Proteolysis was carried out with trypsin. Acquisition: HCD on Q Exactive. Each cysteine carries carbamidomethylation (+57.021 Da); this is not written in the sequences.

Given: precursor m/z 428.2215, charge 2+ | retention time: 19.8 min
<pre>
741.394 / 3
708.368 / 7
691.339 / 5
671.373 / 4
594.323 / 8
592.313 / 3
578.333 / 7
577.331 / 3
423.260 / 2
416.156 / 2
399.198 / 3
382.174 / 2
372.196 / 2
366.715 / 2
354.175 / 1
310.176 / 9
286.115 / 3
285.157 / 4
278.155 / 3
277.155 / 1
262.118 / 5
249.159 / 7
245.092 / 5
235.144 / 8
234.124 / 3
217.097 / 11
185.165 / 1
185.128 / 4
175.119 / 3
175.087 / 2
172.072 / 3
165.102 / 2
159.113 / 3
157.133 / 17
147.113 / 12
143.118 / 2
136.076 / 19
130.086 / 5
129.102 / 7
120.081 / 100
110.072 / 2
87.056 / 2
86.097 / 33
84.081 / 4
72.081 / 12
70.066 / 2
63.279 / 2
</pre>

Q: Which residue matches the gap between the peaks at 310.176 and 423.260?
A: The peaks are 113.084 apart, matching leucine or isoleucine (L/I) with residue mass 113.084.

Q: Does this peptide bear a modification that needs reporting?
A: No, nothing to report.

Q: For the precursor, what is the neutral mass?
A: The value is 854.428 Da, the product of (m/z − 1.00728) and 2.

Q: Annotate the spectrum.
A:
- 84.081: imm(K-NH3)
- 86.097: imm(L/I)
- 87.056: imm(N)
- 120.081: imm(F)
- 129.102: y1-H2O
- 130.086: y1-NH3
- 136.076: imm(Y)
- 147.113: y1
- 172.072: int NG
- 234.124: a2
- 245.092: b2-NH3
- 249.159: int LY-CO
- 262.118: b2
- 277.155: int LY
- 285.157: int GNL
- 286.115: int NGN
- 310.176: y2
- 399.198: int NGNL
- 416.156: b4-NH3
- 423.260: y3
- 594.323: y5
- 691.339: y6-NH3
- 708.368: y6

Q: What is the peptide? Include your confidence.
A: FNGNLYK
Estimated confidence: 98%
Also possible: nothing close

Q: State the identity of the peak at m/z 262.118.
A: m/z 262.118 is due to b2, that is, the first 2 residues (FN), charge 1+.

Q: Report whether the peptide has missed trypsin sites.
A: Missed sites: 0.

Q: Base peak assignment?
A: What appears at m/z 120.081 is imm(F), namely the immonium ion of phenylalanine.